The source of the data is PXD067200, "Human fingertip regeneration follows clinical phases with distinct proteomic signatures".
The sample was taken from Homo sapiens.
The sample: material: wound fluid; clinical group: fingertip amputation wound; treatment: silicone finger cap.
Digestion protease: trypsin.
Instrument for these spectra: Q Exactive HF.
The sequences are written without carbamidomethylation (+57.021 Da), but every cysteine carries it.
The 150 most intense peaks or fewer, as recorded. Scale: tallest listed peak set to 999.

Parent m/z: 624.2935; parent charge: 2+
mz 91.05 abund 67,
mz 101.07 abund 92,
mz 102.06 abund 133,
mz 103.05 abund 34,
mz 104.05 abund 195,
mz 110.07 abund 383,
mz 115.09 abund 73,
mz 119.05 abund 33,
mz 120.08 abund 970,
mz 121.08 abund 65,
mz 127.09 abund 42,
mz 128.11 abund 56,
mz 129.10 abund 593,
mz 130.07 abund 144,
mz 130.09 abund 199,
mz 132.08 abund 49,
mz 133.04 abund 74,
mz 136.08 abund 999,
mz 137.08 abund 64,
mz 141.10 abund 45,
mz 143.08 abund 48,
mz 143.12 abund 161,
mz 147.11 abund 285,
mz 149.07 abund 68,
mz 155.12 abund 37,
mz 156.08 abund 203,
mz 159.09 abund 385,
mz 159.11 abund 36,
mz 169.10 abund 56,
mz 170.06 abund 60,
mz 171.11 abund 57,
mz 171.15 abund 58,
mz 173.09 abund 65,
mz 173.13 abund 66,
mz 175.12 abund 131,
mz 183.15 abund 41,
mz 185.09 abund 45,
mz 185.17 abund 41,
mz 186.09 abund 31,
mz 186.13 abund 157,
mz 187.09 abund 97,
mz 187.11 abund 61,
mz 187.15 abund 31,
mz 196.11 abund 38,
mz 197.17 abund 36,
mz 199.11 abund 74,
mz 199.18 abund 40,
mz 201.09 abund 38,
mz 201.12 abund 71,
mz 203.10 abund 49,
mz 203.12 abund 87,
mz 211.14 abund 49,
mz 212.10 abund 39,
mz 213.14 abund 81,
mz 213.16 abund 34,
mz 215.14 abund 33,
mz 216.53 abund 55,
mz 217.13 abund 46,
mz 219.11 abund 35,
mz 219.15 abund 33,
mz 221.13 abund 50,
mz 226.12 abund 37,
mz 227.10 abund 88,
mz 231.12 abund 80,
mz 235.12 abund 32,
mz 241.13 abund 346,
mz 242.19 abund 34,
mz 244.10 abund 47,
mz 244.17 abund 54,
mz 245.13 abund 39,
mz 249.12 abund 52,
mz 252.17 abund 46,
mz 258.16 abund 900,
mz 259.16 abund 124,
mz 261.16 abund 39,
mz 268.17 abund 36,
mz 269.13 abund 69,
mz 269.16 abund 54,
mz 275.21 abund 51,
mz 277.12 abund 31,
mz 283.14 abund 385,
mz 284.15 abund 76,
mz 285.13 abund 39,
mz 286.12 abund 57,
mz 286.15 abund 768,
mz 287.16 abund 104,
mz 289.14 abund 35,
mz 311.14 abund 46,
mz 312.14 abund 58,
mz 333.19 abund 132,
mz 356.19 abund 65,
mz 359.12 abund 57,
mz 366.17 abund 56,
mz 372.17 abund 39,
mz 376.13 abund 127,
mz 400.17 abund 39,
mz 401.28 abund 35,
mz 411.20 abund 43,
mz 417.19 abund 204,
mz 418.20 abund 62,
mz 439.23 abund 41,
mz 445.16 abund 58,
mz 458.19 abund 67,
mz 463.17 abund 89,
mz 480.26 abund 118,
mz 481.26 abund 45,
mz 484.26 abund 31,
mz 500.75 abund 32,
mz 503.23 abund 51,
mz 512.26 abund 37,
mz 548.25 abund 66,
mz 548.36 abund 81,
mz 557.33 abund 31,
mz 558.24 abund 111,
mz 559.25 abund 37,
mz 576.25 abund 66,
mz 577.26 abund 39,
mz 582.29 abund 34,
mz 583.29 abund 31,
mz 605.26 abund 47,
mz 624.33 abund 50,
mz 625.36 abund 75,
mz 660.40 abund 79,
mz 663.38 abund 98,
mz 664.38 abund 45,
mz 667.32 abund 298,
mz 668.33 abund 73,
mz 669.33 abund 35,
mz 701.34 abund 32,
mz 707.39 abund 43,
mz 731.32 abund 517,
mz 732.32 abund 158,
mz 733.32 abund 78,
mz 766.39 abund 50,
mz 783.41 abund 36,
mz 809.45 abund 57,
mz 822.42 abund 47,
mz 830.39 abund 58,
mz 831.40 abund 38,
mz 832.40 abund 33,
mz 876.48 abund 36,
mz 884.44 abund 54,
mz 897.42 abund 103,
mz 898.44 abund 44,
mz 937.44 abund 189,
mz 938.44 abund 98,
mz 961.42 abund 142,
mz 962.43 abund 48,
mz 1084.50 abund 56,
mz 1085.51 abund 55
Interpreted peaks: 147.11 = y1+ +K, 333.19 = y2+ +W, 480.26 = y3+ +F, 707.39 = y5+ +QV, 822.42 = y6+ +D, 937.44 = y7+ +D, 1084.50 = y8+ +F, 311.14 = b2+ +YF, 129.10 = y1-H2O+, 130.09 = y1-NH3+, 283.14 = a2+, 359.12 = DDQ internal, 458.19 = DDQV internal, 101.07 = imm Q, 120.08 = imm F, 136.08 = imm Y, 159.09 = imm W, 121.08 = imm F M+1, 137.08 = imm Y M+1, 284.15 = a2+ M+1, 938.44 = y7+ M+1, 1085.51 = y8+ M+1
Leading candidate: YFDDQVFWK
Probability correct: 99%
Alternative assignments: none
Calculated mass: 1246.5659 Da; Matched intensity: 32%; Bond coverage: 7 of 8; Measured neutral mass: 1246.572 Da; Stretches of unproven order: Q5-V6